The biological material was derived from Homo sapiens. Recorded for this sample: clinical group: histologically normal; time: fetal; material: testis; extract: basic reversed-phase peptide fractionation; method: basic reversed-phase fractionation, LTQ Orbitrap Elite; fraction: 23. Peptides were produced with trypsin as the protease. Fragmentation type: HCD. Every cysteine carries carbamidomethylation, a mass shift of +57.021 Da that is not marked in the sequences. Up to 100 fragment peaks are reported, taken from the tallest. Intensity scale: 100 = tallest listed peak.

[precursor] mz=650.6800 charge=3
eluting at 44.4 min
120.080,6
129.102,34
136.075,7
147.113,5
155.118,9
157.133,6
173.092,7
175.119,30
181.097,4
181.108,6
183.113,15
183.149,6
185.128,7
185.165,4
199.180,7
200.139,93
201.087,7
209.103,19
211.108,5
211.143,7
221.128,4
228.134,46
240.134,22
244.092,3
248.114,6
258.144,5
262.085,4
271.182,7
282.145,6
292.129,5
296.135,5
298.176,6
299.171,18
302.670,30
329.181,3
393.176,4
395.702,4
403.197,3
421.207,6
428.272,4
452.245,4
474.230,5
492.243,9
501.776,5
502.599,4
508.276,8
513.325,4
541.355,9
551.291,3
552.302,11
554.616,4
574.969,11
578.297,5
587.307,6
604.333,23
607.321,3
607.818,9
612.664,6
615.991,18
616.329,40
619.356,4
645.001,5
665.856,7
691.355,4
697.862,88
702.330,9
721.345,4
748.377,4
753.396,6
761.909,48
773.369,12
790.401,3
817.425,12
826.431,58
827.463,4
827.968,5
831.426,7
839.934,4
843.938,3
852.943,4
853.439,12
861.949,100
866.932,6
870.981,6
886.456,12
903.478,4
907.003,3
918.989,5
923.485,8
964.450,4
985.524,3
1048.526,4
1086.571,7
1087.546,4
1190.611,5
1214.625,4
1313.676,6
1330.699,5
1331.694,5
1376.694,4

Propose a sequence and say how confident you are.
NLAEKYQTVIADICRR (0.99)

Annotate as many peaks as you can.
{"136.075": "imm. Y", "157.133": "int(LA-CO)", "173.092": "int(AE-CO)", "175.119": "y1", "185.128": "int(LA)", "200.139": "a2", "201.087": "int(AE)", "211.108": "b2-NH3", "228.134": "b2", "240.134": "int(EK-H2O)", "258.144": "int(EK)", "282.145": "b3-NH3", "292.129": "int(YQ)", "299.171": "b3", "302.670": "y4²⁺", "329.181": "int(AEK)", "393.176": "int(YQT)", "395.702": "y6²⁺", "403.197": "int(EKY-H2O)", "421.207": "int(EKY)", "452.245": "y7²⁺", "492.243": "int(AEKY)", "501.776": "y8²⁺", "551.291": "y13³⁺", "552.302": "y9²⁺", "574.969": "y14³⁺", "587.307": "y4-NH3", "604.333": "y4", "607.818": "b11-NH3²⁺", "612.664": "y15³⁺", "645.001": "prec-NH3³⁺", "697.862": "y11²⁺", "702.330": "y5-NH3", "753.396": "y12-NH3²⁺", "761.909": "y12²⁺", "773.369": "y6-NH3", "790.401": "y6", "817.425": "y13-H2O²⁺", "826.431": "y13²⁺", "852.943": "y14-H2O²⁺", "853.439": "y14-NH3²⁺", "861.949": "y14²⁺", "886.456": "y7-NH3", "903.478": "y7", "985.524": "y8-NH3", "1086.571": "y9-NH3"}